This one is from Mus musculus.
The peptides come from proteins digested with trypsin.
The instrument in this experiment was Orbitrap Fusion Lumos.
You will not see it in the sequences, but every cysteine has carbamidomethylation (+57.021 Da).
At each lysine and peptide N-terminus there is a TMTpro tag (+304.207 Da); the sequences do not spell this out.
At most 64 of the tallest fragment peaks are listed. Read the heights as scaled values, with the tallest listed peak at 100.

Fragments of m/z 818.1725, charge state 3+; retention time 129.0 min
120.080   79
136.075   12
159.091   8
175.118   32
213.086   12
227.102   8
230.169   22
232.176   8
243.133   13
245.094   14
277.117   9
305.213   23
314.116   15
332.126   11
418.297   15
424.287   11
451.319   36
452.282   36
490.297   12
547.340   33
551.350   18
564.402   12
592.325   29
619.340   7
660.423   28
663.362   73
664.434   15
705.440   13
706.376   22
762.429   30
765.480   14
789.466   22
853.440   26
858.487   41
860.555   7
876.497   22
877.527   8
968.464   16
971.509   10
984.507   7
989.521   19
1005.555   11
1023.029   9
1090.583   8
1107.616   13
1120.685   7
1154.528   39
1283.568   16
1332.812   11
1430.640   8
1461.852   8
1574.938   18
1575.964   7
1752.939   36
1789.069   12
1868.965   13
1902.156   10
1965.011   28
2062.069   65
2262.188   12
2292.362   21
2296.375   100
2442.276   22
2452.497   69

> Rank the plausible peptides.
FVLTILELSVRPSELK
Assignment confidence: 0.99

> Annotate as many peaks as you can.
y1+ 451.32, y2+ 564.40, y5+ 877.53, y9+ 1332.81, y10+ 1461.85, y11+ 1574.94, y13+ 1789.07, y14+ 1902.16, b1+ 452.28, b2+ 551.35, b3+ 664.43, b4+ 765.48, b7+ 1120.69, b11+ 1575.96, b5-H2O+ 860.56, a1+ 424.29, prec+ 2452.50, imm F 120.08, whole tag 305.21

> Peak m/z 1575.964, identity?
Ion: b11+. m/z: 1575.964. Corresponds to the first 11 residues (FVLTILELSVR), charge 1+.

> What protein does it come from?
Protein RRP5 homolog (Pdcd11, Q6NS46), residues 1122 to 1137.

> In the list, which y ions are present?
y1, y2, y5, y9, y10, y11, y13 and y14.

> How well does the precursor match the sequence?
Theory gives m/z 818.1727; the error is then -0.2 ppm.